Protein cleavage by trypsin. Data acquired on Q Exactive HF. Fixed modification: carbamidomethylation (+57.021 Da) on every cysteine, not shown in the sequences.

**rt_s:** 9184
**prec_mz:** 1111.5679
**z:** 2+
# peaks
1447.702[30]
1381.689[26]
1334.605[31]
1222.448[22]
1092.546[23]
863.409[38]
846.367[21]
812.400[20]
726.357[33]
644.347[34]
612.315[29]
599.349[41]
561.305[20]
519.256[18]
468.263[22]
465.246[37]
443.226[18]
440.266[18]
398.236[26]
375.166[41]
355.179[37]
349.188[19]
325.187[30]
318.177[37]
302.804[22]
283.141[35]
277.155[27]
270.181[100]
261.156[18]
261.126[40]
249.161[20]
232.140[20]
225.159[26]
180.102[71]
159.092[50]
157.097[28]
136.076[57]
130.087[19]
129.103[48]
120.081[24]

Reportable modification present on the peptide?
Modifications to report: none.

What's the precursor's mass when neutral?
Neutral mass: 2221.121 Da; formula: (m/z − 1.00728) × 2.

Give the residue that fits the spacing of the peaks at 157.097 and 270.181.
Taking the difference yields 113.084, in agreement with leucine or isoleucine (L/I), residue mass 113.084.

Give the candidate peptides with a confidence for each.
GVLYGATILGADVEHNFFGNK (very strong)

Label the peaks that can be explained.
120.081	immonium F
129.103	a2
130.087	y1-NH3
136.076	immonium Y
157.097	b2
249.161	internal LY-CO
261.156	y2
270.181	b3
277.155	internal LY
318.177	y3
465.246	y4
561.305	b6
612.315	y5
644.347	b7-H2O
726.357	y6
863.409	y7
1334.605	y12
1447.702	y13

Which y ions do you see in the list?
y2, y3, y4, y5, y6, y7, y12 and y13.

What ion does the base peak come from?
The peak at m/z 270.181 is b3: the first 3 residues (GVL), charge 1+.